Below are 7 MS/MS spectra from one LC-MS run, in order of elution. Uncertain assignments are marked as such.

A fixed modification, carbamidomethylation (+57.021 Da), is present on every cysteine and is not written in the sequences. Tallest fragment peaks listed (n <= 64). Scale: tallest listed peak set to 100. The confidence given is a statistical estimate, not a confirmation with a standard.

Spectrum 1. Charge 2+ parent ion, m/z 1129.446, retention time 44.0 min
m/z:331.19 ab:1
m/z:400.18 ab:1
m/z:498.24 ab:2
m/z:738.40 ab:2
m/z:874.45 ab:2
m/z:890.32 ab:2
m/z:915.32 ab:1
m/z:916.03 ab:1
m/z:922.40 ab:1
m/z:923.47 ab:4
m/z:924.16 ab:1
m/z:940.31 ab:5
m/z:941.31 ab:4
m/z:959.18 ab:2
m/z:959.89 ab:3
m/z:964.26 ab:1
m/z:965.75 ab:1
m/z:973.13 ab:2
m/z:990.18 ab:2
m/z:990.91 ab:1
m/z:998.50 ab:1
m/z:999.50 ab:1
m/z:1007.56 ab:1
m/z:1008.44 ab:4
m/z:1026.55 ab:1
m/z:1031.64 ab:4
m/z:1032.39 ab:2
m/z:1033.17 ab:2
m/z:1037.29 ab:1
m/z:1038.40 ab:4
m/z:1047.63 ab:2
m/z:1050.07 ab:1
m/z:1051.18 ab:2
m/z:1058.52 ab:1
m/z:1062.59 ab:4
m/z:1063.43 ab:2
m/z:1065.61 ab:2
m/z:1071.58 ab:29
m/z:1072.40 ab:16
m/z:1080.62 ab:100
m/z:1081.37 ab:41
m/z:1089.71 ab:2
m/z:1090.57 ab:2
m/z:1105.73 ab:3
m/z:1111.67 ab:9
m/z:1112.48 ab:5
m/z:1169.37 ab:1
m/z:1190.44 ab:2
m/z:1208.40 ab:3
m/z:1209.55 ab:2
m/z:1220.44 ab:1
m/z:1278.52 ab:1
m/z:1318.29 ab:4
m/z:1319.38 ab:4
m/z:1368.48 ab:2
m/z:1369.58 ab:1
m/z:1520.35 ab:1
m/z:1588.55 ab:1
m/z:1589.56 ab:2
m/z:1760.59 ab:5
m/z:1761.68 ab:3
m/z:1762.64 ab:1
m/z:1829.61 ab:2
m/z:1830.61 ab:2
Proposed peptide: LEAVSHTSDMHCGYGDS(+79.97)PSK
Confidence: 98%
Could also be: none
Theoretical neutral mass: 2256.8817 Da
Order not fixed by the main ion series: L1-E2, A3-V4, S5-T7, S8-D9, G13-Y14, G15-D16, S17-K20
What each peak is: y4-98 = 400.18, b7 = 738.40, y16-98(2+) = 874.45, y16(2+) = 923.47, b9 = 940.31, b9+i = 941.31, y18-98(2+) = 959.89, y18(2+) = 1008.44, b10 = 1071.58, b10+i = 1072.40, parent-98(2+) = 1080.62, b11 = 1208.40, b11+i = 1209.55, y11-98 = 1220.44, y11 = 1318.29, b12 = 1368.48, b12+i = 1369.58, b14 = 1588.55, b16 = 1760.59, b16+i = 1761.68, b17-98 = 1829.61, b17-98+i = 1830.61

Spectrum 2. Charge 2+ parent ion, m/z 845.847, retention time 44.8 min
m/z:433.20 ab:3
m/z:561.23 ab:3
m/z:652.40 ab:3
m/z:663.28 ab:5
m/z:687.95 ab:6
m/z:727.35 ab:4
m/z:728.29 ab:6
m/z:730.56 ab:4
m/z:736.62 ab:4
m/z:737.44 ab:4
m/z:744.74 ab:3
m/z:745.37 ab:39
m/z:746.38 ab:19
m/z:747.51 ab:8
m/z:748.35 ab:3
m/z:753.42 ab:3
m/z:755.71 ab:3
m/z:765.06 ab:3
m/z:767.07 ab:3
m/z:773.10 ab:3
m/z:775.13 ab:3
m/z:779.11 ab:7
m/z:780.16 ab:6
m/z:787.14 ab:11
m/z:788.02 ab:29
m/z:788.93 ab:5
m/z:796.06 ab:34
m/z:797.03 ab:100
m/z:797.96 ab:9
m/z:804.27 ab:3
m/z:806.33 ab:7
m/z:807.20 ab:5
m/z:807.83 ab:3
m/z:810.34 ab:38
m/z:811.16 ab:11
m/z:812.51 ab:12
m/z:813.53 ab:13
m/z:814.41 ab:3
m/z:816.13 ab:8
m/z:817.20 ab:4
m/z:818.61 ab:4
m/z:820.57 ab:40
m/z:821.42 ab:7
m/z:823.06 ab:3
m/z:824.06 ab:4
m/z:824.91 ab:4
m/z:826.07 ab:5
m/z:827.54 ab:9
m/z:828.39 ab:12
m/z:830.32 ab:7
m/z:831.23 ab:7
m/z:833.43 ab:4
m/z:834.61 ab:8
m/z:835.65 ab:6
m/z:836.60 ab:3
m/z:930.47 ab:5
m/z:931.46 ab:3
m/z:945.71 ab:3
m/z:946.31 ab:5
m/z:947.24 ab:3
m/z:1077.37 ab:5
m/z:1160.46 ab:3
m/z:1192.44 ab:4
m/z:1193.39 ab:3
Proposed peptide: SMS(+79.97)LDM(+15.99)GQPSQANTK
Confidence: 90%
Could also be: S(+79.97)MSLDM(+15.99)GQPSQANTK, 10%
The peaks do not settle the modification site.
Theoretical neutral mass: 1689.6739 Da
Order not fixed by the main ion series: S1-L4, D5-M6, G7-Q8, P9-S10, A12-K15
What each peak is, taking the likeliest candidate: y4 = 433.20, y5 = 561.23, b6-98 = 663.28, y7-18 = 727.35, y7 = 745.37, y7+i = 746.38, parent-98(2+) = 797.03, y9 = 930.47, y9+i = 931.46, b8 = 946.31, b8+i = 947.24, b11-98 = 1160.46, y11 = 1192.44, y11+i = 1193.39

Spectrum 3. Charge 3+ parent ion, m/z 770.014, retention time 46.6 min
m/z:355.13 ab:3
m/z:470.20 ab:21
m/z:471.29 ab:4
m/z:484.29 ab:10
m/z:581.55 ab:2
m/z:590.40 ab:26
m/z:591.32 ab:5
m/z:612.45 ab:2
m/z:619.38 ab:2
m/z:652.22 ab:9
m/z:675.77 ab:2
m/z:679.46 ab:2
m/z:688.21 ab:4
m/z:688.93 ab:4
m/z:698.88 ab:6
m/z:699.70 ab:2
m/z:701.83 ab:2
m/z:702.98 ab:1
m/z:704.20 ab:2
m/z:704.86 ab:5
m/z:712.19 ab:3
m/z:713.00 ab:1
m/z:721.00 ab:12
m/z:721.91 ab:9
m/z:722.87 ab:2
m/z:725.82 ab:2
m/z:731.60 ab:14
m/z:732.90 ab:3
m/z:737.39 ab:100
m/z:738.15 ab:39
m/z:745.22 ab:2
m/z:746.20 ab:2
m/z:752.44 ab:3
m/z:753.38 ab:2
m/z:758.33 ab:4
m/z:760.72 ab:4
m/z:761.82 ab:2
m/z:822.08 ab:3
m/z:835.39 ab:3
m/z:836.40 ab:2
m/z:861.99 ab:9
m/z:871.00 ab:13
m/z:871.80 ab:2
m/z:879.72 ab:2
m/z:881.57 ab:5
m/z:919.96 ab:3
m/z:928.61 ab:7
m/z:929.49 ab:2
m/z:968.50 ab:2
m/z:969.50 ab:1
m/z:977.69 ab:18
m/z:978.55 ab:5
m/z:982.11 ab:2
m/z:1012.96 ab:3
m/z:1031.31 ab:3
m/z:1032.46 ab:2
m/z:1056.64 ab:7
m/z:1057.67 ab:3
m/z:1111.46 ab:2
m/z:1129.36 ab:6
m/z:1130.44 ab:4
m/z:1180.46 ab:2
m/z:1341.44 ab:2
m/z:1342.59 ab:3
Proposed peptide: VPSAPGQES(+79.97)PVPDTKST(+79.97)PPTR
Confidence: 45%
Could also be: VPSAPGQES(+79.97)PVPDTKS(+79.97)TPPTR, 40%; VPSAPGQES(+79.97)PVPDT(+79.97)KSTPPTR, 15%
The peaks do not settle the modification site.
What each peak is, taking the likeliest candidate: y4 = 470.20, y4+i = 471.29, y8(2+) = 484.29, y10(2+) = 590.40, y17(3+) = 652.22, y12(2+) = 688.21, parent-98(3+) = 737.39, b9-98 = 835.39, b17-98(2+) = 871.00, y17(2+) = 977.69, y18(2+) = 1012.96, b11-98 = 1031.31, b11-98+i = 1032.46, b11-18 = 1111.46, b11 = 1129.36, b11+i = 1130.44, y11-98 = 1180.46, b13 = 1341.44, b13+i = 1342.59

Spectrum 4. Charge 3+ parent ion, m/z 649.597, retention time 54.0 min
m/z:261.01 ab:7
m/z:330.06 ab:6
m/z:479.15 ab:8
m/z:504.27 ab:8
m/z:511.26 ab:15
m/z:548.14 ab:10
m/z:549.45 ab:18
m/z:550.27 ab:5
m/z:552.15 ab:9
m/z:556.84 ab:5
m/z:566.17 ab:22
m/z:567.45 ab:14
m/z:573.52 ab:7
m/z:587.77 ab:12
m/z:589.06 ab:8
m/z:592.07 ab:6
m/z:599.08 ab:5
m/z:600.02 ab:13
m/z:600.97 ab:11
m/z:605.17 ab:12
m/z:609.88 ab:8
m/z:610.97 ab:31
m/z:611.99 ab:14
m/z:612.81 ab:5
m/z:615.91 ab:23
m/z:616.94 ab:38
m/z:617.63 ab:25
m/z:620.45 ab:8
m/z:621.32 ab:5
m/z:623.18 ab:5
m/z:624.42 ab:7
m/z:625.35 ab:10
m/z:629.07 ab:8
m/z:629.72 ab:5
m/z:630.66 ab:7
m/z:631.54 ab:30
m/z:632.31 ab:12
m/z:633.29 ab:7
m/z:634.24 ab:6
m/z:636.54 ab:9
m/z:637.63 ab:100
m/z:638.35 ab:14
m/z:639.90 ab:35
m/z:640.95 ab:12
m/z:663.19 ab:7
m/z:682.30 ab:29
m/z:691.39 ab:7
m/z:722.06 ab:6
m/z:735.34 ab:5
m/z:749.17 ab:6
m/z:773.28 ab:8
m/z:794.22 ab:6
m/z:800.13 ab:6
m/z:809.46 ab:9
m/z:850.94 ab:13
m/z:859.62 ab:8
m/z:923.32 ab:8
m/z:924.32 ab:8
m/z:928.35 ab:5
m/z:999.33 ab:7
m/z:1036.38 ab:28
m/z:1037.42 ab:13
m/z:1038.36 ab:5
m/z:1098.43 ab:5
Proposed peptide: DLTGGDLTS(+79.97)PDASASSCGR
Confidence: 98%
Could also be: none
Theoretical neutral mass: 1945.7725 Da
Order not fixed by the main ion series: D1-T3, G4-L7, P10-A14, S16-R19
What each peak is: b3 = 330.06, y4 = 479.15, y10(2+) = 504.27, y5-18 = 548.14, y5 = 566.17, y11(2+) = 587.77, parent-98(3+) = 616.94, y12(2+) = 638.35, b14-18(2+) = 682.30, b14(2+) = 691.39, b8 = 773.28, y16(2+) or b17-98(2+) = 809.46, y17-18(2+) = 850.94

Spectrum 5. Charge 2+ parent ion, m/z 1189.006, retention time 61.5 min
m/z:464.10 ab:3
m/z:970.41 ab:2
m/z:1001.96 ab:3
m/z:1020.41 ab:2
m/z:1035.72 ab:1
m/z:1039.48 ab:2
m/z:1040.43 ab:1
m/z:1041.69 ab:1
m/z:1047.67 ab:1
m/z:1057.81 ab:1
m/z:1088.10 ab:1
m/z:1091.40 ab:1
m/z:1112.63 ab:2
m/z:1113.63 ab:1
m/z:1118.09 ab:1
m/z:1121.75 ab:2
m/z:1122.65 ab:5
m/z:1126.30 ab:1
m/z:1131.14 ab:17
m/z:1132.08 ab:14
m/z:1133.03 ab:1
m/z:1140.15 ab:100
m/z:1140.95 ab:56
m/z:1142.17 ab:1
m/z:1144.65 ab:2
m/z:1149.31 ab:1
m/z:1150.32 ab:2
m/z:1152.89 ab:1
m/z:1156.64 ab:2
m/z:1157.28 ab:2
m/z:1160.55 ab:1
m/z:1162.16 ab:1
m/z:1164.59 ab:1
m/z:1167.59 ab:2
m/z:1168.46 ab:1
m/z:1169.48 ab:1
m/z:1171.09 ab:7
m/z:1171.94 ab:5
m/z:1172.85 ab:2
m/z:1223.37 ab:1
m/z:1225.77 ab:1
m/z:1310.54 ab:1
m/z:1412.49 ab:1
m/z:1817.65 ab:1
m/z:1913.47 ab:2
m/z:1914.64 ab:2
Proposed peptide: IAELEEERS(+79.97)QGSTSNSDWMK
Confidence: 60%
Could also be: IAELEEERSQGS(+79.97)TSNSDWMK, 10%; IAELEEERSQGSTS(+79.97)NSDWMK, 5%; IAELEEERSQGST(+79.97)SNSDWMK, 5%
The peaks do not settle the modification site.
What each peak is, taking the likeliest candidate: y3 = 464.10, b9-98 = 1039.48, b9-98+i = 1040.43, y10 = 1112.63, y10+i = 1113.63, parent-98(2+) = 1140.15, b10-98 = 1167.59, b10-98+i = 1168.46, b13-98 = 1412.49, b17 = 1913.47, b17+i = 1914.64

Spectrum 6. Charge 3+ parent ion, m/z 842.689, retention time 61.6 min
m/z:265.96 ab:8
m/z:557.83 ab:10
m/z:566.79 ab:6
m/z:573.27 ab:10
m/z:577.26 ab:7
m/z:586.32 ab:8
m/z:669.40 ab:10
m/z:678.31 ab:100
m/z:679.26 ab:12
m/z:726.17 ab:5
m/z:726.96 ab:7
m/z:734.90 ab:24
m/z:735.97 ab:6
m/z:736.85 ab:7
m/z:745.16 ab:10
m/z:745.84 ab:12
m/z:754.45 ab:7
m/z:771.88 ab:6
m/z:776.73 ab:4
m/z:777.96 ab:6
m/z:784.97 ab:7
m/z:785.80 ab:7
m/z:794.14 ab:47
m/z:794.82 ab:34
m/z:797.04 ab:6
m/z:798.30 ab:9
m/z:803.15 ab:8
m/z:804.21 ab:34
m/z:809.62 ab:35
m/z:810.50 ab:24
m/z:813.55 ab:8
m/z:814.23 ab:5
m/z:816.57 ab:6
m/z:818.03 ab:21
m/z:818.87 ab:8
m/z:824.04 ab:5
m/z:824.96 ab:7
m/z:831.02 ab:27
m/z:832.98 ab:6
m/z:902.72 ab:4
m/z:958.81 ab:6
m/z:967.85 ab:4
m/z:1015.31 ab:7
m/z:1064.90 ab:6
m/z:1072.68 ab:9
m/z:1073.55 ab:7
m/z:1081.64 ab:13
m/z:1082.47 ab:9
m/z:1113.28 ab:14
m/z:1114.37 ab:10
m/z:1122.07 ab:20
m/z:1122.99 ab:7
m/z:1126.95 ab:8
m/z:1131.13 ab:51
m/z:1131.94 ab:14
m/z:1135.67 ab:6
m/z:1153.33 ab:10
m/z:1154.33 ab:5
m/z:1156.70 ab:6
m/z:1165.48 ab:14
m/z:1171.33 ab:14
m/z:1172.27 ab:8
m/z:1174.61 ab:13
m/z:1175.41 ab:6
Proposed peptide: T(+79.97)LSQSSESGTLPSGPPGHTMEVSC
Confidence: 30%
Could also be: TLSQS(+79.97)SESGTLPSGPPGHTMEVSC, 20%; TLS(+79.97)QSSESGTLPSGPPGHTMEVSC, 20%; TLSQSS(+79.97)ESGTLPSGPPGHTMEVSC, 15%
The peaks do not settle the modification site.
What each peak is, taking the likeliest candidate: y2 = 265.96, y10(2+) = 557.83, b13-18(2+) or y13-18(2+) = 669.40, y13(2+) or b13(2+) = 678.31, y6 = 726.17, y14(2+) = 734.90, b16-18(2+) = 794.82, b16(2+) = 804.21, parent-98(3+) = 809.62, b20-98(2+) = 967.85, b21(2+) = 1081.64, b22-18(2+) = 1122.07, b22(2+) = 1131.13, b11-18 or y11-18 = 1153.33, b23-18(2+) = 1165.48, y11 or b11 = 1171.33, b23(2+) = 1174.61

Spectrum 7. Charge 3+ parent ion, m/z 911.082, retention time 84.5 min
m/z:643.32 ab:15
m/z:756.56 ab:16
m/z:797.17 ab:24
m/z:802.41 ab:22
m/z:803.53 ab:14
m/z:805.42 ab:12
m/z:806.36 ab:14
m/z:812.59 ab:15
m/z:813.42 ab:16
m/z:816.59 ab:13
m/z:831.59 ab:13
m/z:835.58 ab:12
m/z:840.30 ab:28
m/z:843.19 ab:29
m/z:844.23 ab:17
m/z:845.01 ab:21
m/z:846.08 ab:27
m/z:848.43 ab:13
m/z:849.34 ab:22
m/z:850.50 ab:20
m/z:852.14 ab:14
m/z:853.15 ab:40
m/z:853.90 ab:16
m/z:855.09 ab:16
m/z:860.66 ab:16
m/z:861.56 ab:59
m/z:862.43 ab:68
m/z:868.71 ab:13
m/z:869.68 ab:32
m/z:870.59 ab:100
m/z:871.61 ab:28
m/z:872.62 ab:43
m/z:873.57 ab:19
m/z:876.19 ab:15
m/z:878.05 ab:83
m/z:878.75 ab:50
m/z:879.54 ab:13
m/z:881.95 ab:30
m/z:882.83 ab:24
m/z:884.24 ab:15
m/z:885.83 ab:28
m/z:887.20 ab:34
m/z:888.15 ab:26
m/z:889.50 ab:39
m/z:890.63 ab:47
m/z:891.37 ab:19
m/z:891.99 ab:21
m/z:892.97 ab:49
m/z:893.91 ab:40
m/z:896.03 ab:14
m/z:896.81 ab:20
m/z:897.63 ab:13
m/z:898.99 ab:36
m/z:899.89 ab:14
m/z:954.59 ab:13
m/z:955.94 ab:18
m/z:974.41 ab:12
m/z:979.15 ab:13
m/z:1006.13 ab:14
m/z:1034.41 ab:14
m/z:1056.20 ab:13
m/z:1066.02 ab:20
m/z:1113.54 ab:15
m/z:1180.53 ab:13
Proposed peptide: TGNAYLTAELST(+79.97)PDGSVADGEILDNK
Confidence: 30%
Could also be: TGNAYLTAELS(+79.97)TPDGSVADGEILDNK, 20%; TGNAYLTAELSTPDGS(+79.97)VADGEILDNK, 5%
The peaks do not settle the modification site.
What each peak is, taking the likeliest candidate: y16(2+) = 849.34, b17-18(2+) = 870.59, parent-98(3+) = 878.75, y9 = 974.41, y19(2+) = 1006.13, b10 = 1034.41

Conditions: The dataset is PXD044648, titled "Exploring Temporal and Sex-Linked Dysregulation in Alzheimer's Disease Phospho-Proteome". Taxon: Mus musculus. Experimental condition: material: hippocampus; time: 9 months of age; extract: TiO2-enriched phosphopeptides. Proteolytic enzyme: trypsin. The instrument was LTQ Orbitrap Elite, and the fragmentation method was CID. Fragment masses are of low resolution, good to about 0.5 m/z.